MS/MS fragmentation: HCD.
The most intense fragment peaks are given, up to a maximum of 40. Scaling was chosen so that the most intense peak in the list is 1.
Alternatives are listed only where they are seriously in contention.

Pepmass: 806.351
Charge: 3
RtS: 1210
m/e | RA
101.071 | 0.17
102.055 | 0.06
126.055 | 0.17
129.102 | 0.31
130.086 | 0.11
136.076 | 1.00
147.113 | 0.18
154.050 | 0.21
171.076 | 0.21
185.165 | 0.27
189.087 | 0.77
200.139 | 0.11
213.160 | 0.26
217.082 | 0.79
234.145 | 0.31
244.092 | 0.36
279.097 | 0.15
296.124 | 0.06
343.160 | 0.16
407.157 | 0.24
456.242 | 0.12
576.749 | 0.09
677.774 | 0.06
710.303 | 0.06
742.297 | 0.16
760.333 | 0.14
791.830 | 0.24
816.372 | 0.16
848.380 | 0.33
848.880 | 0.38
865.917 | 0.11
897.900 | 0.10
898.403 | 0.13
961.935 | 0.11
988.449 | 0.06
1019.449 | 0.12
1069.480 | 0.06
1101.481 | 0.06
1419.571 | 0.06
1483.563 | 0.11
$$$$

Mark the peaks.
147.113 y1+
234.145 y2+
576.749 y9++
677.774 y11++
1483.563 y12+
742.297 y12++
791.830 y13++
848.380 y14++
897.900 y15++
961.935 y16++
1019.449 y17++
217.082 b2+
129.102 y1-H2O+
130.086 y1-NH3+
710.303 y12-CH4SO++
816.372 y14-CH4SO++
189.087 a2+
185.165 int. VL-CO
213.160 int. VL
244.092 int. DQ
279.097 int. YD
343.160 int. DQV
456.242 int. DQVL
101.071 Q immonium
102.055 E immonium
136.076 Y immonium
848.880 y14++ isotope
898.403 y15++ isotope

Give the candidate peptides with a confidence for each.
{"SEYDQVLVESDNENRM(+15.99)EESK": 0.99}